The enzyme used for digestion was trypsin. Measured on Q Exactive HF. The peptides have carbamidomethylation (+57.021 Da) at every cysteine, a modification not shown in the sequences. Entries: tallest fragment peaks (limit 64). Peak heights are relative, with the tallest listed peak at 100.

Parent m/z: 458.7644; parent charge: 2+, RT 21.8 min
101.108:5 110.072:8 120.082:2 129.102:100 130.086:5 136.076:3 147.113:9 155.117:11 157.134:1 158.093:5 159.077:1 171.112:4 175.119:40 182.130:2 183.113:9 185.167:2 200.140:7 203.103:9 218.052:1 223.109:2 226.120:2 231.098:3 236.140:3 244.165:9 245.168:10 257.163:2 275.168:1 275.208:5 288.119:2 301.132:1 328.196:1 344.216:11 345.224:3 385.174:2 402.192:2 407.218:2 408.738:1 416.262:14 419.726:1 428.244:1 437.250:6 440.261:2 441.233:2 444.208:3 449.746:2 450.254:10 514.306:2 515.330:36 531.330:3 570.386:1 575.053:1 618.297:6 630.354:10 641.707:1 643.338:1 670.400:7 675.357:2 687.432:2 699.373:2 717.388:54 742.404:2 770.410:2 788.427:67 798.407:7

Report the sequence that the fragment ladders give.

At charge 2+, a precursor m/z of 458.7644 gives a neutral mass of 915.514 Da.

Starting from water plus a proton (19.018), the y series reads from the C-terminus:
y1 175.119: +156.101 = R
y3 345.224: +170.105 = maybe A + V, or G + L/I; order not shown
y4 416.262: +71.038 = A
y5 515.330: +99.068 = V
y6 630.354: +115.024 = D
y7 717.388: +87.034 = S
y8 788.427: +71.039 = A
Delta (MH+ - last y): 128.09 = K

b series, read from the N-terminus, beginning at a proton (1.007):
b2 200.140: +199.133 = maybe A + K; order not shown
b4 402.192: +202.052 = maybe D + S; order not shown
b(n) 643.338: +241.146 = maybe L/I + Q; order not shown
b(n) 742.404: +99.066 = V
Going from the last b ion to the whole peptide (MH+ minus water): 156.11 = R

Joining the ladders at b 643.338 and y 345.224: 71.03 = A

Match: KASDVAAVR, calculated mass 915.514 Da.

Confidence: 99%
Peak labels: 101.108 a1, 158.093 y1-17, 159.077 int AS, 171.112 int VA, 175.119 y1, 182.130 b2-18, 183.113 b2-17, 200.140 b2, 257.163 y2-17, 328.196 y3-17, 345.224 y3, 385.174 b4-17, 402.192 b4, 416.262 y4, 450.254 precursor-17(2+), 515.330 y5, 630.354 y6, 643.338 b7, 699.373 y7-18, 717.388 y7, 742.404 b8, 770.410 y8-18, 788.427 y8